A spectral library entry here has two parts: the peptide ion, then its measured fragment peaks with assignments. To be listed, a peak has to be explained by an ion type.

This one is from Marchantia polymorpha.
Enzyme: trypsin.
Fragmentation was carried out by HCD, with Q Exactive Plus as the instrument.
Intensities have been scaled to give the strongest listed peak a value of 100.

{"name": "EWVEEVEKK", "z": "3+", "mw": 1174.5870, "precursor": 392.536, "msms": [[102.055, 32, "a1"], [129.102, 57, "y1-H2O"], [130.086, 16, "y1-NH3"], [147.112, 29, "y1"], [159.091, 15, "immonium W"], [252.162, 8, "y4(2+)"], [257.196, 5, "y2-H2O"], [275.207, 40, "y2"], [288.134, 10, "a2"], [298.118, 32, "b2-H2O"], [307.678, 18, "y5-H2O(2+)"], [340.150, 9, "internal VEE-H2O"], [358.160, 13, "internal VEE"], [372.199, 100, "y6-H2O(2+)"], [381.205, 19, "y6(2+)"], [386.239, 16, "y3-H2O"], [397.185, 6, "b3-H2O"], [404.249, 22, "y3"], [430.739, 47, "y7(2+)"], [503.318, 26, "y4"], [614.349, 13, "y5-H2O"], [632.359, 45, "y5"], [743.394, 10, "y6-H2O"], [761.402, 44, "y6"]]}
Conf.: near certain

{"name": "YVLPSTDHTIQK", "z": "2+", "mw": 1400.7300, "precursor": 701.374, "msms": [[110.072, 5, "immonium H"], [129.102, 16, "y1-H2O"], [130.086, 7, "y1-NH3"], [136.075, 51, "immonium Y"], [147.112, 16, "y1"], [211.143, 6, "internal LP"], [235.144, 69, "a2"], [258.143, 6, "y2-NH3"], [263.139, 100, "b2"], [275.171, 6, "y2"], [376.221, 9, "b3"], [401.167, 7, "internal PSTD"], [489.301, 5, "y4"], [504.758, 7, "y9-H2O(2+)"], [513.764, 73, "y9(2+)"], [538.226, 4, "internal PSTDH"], [570.305, 34, "y10(2+)"], [626.358, 5, "y5"], [929.465, 12, "y8"], [1008.502, 8, "y9-H2O"], [1026.518, 87, "y9"], [1139.592, 13, "y10"]]}
Conf.: near certain

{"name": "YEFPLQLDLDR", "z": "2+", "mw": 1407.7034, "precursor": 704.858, "msms": [[101.071, 2, "immonium Q"], [102.055, 4, "immonium E"], [120.081, 53, "immonium F"], [136.075, 44, "immonium Y"], [175.119, 19, "y1"], [183.149, 14, "internal PL-CO"], [201.123, 4, "internal LD-CO"], [211.143, 9, "internal PL"], [217.134, 4, "internal FP-CO"], [229.118, 4, "internal LD"], [242.150, 2, "internal LQ"], [245.129, 5, "internal FP"], [249.123, 4, "internal EF-CO"], [265.118, 54, "a2"], [277.117, 4, "internal EF"], [290.145, 2, "y2"], [293.112, 90, "b2"], [339.202, 9, "internal PLQ"], [358.212, 2, "internal FPL"], [403.231, 12, "y3"], [440.180, 5, "b3"], [476.760, 3, "y8-NH3(2+)"], [485.271, 44, "y8(2+)"], [518.255, 10, "y4"], [558.805, 37, "y9(2+)"], [631.341, 19, "y5"], [742.375, 4, "y6-NH3"], [759.398, 27, "y6"], [872.481, 20, "y7"], [952.513, 3, "y8-NH3"], [969.534, 100, "y8"], [1116.602, 31, "y9"], [1245.635, 3, "y10"]]}
Conf.: near certain

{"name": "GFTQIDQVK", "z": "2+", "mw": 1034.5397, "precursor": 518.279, "msms": [[101.072, 16, "immonium Q"], [120.081, 62, "immonium F"], [129.102, 27, "y1-H2O"], [130.087, 27, "y1-NH3"], [147.113, 48, "y1"], [177.102, 100, "a2"], [205.097, 40, "b2"], [246.181, 14, "y2"], [356.229, 7, "y3-H2O"], [356.702, 12, "y6-H2O(2+)"], [357.213, 8, "y3-NH3"], [374.241, 10, "y3"], [407.229, 9, "y7-H2O(2+)"], [416.234, 8, "y7(2+)"], [489.267, 39, "y4"], [509.274, 17, "precursor-H2O(2+)"], [509.768, 21, "precursor-NH3(2+)"], [602.351, 66, "y5"], [713.381, 21, "y6-NH3"], [730.411, 27, "y6"], [831.459, 41, "y7"]]}
Conf.: near certain

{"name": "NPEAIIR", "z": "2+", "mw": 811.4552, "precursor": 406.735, "msms": [[102.055, 11, "immonium E"], [158.092, 9, "y1-NH3"], [175.119, 78, "y1"], [184.107, 14, "a2"], [195.076, 32, "b2-NH3"], [199.107, 26, "internal PE-CO"], [209.092, 14, "internal PE-H2O"], [212.102, 15, "b2"], [227.102, 19, "internal PE"], [271.175, 10, "y2-NH3"], [288.202, 86, "y2"], [324.118, 13, "b3-NH3"], [340.707, 17, "y6-H2O(2+)"], [349.712, 100, "y6(2+)"], [401.286, 39, "y3"], [472.323, 93, "y4"], [583.355, 53, "y5-H2O"], [601.365, 77, "y5"], [698.418, 14, "y6"]]}
Conf.: near certain